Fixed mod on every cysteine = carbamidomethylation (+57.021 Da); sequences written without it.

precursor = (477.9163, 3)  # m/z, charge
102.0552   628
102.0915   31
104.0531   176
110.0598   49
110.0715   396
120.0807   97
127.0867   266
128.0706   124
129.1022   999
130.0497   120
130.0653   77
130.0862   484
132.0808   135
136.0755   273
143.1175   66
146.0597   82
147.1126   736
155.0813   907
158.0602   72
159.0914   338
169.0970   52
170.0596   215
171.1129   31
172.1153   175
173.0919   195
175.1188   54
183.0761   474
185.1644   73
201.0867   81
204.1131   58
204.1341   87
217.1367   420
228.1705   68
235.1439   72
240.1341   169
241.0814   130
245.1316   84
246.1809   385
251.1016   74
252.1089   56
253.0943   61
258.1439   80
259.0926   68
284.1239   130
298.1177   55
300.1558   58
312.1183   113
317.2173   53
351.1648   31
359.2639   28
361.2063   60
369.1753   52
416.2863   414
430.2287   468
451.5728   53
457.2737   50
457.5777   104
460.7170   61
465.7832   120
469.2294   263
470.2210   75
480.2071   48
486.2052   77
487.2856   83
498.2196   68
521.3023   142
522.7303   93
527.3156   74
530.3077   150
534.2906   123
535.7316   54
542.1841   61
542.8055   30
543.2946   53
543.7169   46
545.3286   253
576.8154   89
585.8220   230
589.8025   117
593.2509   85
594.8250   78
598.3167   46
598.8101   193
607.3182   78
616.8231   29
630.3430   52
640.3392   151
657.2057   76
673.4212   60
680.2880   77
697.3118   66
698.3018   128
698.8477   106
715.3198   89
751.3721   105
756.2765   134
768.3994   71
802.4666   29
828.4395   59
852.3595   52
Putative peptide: [Carbamyl]-EAEEKEKEGIVK
Probability correct: 0.99
Alternative assignments: none
Elemental formula: C60H102N16O24
Calculated monoisotopic mass: 1430.7253 Da
Matched intensity: 34%
Bonds covered: 11 of 11
Protein: FACT complex subunit SPT16 (SUPT16H, Q9Y5B9)
Neutral mass: 1430.727 Da
Stretches of unproven order: none
Fragment matches: 102.06 E immonium, 129.10 y1-18, 130.09 y1-17, 147.11 y1, 228.17 y2-18, 246.18 y2, 300.16 int(EGI), 359.26 y3, 416.29 y4, 457.27 y8-17(2+), 465.78 y8(2+), 521.30 y9-18(2+), 527.32 y5-18, 530.31 y9(2+), 545.33 y5, 585.82 y10-18(2+), 594.83 y10(2+), 630.34 y11(2+), 673.42 y6, 802.47 y7

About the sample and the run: This one is from Homo sapiens. Digestion enzyme: trypsin. The technique used to fragment the peptides was HCD.